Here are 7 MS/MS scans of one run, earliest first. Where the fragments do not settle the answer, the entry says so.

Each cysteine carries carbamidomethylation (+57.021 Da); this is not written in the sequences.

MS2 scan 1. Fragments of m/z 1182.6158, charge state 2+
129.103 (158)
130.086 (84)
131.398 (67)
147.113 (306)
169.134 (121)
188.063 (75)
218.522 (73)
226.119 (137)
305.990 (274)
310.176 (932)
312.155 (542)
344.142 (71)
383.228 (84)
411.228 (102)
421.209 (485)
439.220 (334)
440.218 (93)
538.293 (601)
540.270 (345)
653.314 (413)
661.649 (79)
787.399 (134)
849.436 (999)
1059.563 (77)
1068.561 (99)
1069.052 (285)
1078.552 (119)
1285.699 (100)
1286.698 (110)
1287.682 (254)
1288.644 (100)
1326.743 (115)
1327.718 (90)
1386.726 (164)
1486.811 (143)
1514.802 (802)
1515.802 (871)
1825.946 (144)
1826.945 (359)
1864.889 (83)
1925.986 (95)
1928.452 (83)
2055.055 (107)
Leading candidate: VGAPQVAYRETITQPVDVEYK picked at isotope +1
Match probability: 90%
Share of listed intensity explained: 80%
Neutral mass: 2363.217 Da (M+1 peak)
Ion assignments:
mz,ion
849.436,y7
310.176,y2
1515.802,b14 isotope
1514.802,b14
538.293,y4
312.155,int(PVD)
421.209,y3-H2O
653.314,y5
1826.945,b17 isotope
540.270,int(PVDVE)
439.220,y3
147.113,y1
1386.726,b13
129.103,a2
1825.946,b17
1486.811,a14
226.119,int(PQ)
1078.552,y9
1286.698,b12 isotope
411.228,int(PVDV)
1285.699,b12
1068.561,y18^2
440.218,int(QPVD)
130.086,y1-NH3
1059.563,y18-H2O^2

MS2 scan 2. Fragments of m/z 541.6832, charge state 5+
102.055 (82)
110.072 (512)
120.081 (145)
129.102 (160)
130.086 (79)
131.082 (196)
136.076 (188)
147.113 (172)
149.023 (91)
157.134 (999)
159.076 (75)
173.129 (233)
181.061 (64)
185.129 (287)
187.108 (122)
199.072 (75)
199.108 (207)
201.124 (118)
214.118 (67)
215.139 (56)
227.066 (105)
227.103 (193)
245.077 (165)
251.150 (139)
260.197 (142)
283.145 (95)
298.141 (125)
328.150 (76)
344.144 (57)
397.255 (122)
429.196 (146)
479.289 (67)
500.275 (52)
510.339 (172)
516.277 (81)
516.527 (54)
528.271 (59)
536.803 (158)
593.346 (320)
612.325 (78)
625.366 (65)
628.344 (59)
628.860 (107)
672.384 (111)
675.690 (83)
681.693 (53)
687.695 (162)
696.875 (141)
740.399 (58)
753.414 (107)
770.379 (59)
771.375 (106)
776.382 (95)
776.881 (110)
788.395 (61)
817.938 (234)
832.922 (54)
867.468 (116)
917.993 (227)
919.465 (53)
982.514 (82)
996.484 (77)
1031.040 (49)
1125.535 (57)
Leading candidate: AIEDVNPETVELHRPYVDDIHLK picked at isotope +2
Match probability: 98%
Share of listed intensity explained: 68%
Neutral mass: 2703.380 Da (M+2 peak)
Ion assignments:
mz,ion
157.134,a2
110.072,immonium H
185.129,b2
817.938,y13^2
173.129,int(TV-CO)
917.993,y15^2
199.108,int(PE-CO)
227.103,int(PE)
136.076,immonium Y
510.339,y4
147.113,y1
245.077,int(ED)
687.695,y17^3
129.102,y1-H2O
429.196,b4
260.197,y2
696.875,y11^2
251.150,int(LH)
397.255,y3
201.124,int(TV)
867.468,y14^2
753.414,y12^2
227.066,int(ED-H2O)
102.055,immonium E
982.514,y16^2
130.086,y1-NH3
612.325,y15^3
328.150,int(PET)
214.118,int(VN)
625.366,y5
528.271,b5
628.344,y10^2
740.399,y6
344.144,int(EDV)
500.275,a5
1031.040,y17^2

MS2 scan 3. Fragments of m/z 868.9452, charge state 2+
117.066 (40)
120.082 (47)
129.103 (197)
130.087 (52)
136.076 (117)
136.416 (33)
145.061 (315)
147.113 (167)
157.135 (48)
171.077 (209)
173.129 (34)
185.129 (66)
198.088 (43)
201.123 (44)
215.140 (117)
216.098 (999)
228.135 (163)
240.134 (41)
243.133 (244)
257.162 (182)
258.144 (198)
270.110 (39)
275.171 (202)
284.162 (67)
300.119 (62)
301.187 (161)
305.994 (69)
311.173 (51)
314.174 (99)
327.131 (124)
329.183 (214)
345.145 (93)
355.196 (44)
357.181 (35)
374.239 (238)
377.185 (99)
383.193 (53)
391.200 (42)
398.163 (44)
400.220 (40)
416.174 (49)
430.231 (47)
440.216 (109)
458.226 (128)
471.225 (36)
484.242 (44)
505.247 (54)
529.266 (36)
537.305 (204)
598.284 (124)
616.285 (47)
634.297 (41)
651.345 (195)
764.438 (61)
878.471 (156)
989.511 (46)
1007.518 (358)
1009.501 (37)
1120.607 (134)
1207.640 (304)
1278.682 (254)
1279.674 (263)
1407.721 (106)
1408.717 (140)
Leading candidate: SGALEASIENLNYVQK picked at isotope +1
Match probability: 99%
Share of listed intensity explained: 84%
Neutral mass: 1735.876 Da (M+1 peak)
Ion assignments:
mz,ion
216.098,b3
1007.518,y8
145.061,b2
1207.640,y10
1279.674,y11 isotope
1278.682,y11
243.133,int(LE)
374.239,y3
329.183,b4
537.305,y4
275.171,y2
258.144,y2-NH3
129.103,y1-H2O
651.345,y5
257.162,y2-H2O
147.113,y1
228.135,int(NL)
301.187,a4
878.471,y7
1408.717,y12 isotope
1120.607,y9
458.226,b5
598.284,b7-H2O
136.076,immonium Y
215.140,int(LE-CO)
440.216,b5-H2O
1407.721,y12
314.174,int(ALE)
377.185,int(NYV)
185.129,int(AL)
764.438,y6
130.087,y1-NH3
311.173,b4-H2O
157.135,int(AL-CO)
616.285,b7
430.231,a5
989.511,y8-H2O
201.123,int(SI)
198.088,b3-H2O
391.200,int(LNY)
117.066,a2
529.266,b6
173.129,int(SI-CO)

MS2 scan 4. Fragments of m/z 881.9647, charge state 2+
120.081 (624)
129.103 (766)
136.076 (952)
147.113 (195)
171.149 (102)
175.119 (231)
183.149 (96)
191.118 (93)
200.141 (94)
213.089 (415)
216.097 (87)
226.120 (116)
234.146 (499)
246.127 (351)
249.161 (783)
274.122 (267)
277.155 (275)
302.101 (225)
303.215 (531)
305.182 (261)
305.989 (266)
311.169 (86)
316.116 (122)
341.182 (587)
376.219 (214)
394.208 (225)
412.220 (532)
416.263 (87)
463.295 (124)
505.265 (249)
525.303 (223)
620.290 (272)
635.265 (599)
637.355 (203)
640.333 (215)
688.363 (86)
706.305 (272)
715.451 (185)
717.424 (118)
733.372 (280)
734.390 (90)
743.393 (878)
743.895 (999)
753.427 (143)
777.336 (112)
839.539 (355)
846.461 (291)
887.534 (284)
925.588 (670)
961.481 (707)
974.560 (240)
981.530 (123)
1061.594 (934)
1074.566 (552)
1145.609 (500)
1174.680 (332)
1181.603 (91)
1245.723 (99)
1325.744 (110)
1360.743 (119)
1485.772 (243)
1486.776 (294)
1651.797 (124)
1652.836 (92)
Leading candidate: YLPDKAIDLIDEAASK picked at isotope +1
Match probability: 99%
Share of listed intensity explained: 56%
Neutral mass: 1761.915 Da (M+1 peak)
Ion assignments:
mz,ion
743.895,y14^2 isotope
136.076,immonium Y
743.393,y14^2
249.161,a2
129.103,y1-H2O
961.481,y9
341.182,int(PDK)
1074.566,y10
412.220,int(PDKA)
1145.609,y11
234.146,y2
1486.776,y14 isotope
846.461,y8
733.372,y7
277.155,b2
620.290,y6
305.182,y3
505.265,y5
1485.772,y14
525.303,int(PDKAI)
640.333,int(PDKAID)
376.219,y4
637.355,y12^2
147.113,y1
316.116,int(DEA)
734.390,y14-H2O^2
688.363,b6

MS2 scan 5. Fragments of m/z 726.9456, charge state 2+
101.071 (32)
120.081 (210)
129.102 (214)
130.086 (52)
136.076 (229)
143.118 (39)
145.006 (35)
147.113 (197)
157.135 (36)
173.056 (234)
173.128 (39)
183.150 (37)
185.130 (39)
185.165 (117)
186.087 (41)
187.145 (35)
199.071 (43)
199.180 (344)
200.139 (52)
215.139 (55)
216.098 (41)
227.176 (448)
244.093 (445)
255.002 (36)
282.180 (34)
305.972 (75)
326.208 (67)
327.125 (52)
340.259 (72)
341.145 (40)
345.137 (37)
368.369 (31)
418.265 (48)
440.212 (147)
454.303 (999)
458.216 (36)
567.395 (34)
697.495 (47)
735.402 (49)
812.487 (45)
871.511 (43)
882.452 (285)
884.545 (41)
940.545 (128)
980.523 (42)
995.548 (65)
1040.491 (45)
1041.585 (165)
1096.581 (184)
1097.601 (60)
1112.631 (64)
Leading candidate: LLIATGASSAIPPIK picked at isotope +1
Match probability: 99%
Share of listed intensity explained: 48%
Neutral mass: 1451.877 Da (M+1 peak)
Ion assignments:
mz,ion
454.303,y4
227.176,b2
199.180,a2
129.102,y1-H2O
147.113,y1
1041.585,y11
940.545,y10
340.259,b3
1112.631,y12
130.086,y1-NH3
812.487,y8
216.098,int(GAS)
185.130,int(IA)
157.135,int(IA-CO)
282.180,int(AIP)

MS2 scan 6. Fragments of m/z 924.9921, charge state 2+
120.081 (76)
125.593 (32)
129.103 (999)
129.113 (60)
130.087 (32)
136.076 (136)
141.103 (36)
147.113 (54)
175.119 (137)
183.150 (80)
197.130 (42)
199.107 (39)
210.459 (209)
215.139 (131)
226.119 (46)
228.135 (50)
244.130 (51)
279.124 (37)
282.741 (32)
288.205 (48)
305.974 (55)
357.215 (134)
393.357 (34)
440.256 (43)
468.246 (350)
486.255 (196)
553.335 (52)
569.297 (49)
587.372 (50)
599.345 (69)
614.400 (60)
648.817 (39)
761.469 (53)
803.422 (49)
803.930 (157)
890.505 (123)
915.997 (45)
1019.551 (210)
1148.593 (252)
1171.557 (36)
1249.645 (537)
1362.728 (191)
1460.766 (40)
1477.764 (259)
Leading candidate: ELKDITEEEFLNVIR picked at isotope +1
Match probability: 99%
Share of listed intensity explained: 59%
Neutral mass: 1847.970 Da (M+1 peak)
Ion assignments:
mz,ion
1249.645,y10
468.246,b4-H2O
1477.764,y12
1148.593,y9
1019.551,y8
486.255,b4
1362.728,y11
803.930,y13^2 isotope
175.119,y1
357.215,int(LKD)
215.139,a2
890.505,y7
120.081,immonium F
599.345,b5
614.400,y5
129.113,immonium R
761.469,y6
244.130,int(KD)
228.135,int(LN)
803.422,y13^2
288.205,y2

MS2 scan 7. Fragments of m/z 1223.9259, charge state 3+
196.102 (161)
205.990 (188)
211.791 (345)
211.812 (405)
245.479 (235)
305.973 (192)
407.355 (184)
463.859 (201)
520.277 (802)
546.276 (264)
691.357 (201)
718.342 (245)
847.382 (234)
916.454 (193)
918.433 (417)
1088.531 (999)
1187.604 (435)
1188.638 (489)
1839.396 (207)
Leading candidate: SGAVFSM[Oxidation]PGMMDTILNLGLNDNSVVGLAEATQNER picked at isotope +2
Match probability: 20%
Next best: SGAVFSMPGMM[Oxidation]DTILNLGLNDNSVVGLAEATQNER picked at isotope +2 (20%); SGAVFSMPGM[Oxidation]MDTILNLGLNDNSVVGLAEATQNER picked at isotope +2 (15%)
The fragments leave the site open.
Neutral mass: 3668.756 Da (M+2 peak)
Ion assignments (first sequence):
mz,ion
1088.531,y10
1187.604,y11
918.433,y8
718.342,y6
847.382,y7

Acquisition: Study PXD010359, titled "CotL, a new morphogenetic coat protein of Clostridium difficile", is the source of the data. This one is from Clostridioides difficile 630. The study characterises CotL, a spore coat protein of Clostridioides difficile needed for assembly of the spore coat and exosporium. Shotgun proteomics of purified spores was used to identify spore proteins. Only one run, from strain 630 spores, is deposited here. Sample conditions: strain: 630; material: spores; extract: total spore proteins, urea 8 M. Enzyme: trypsin. Fragment spectra were generated by HCD and measured on Q Exactive HF.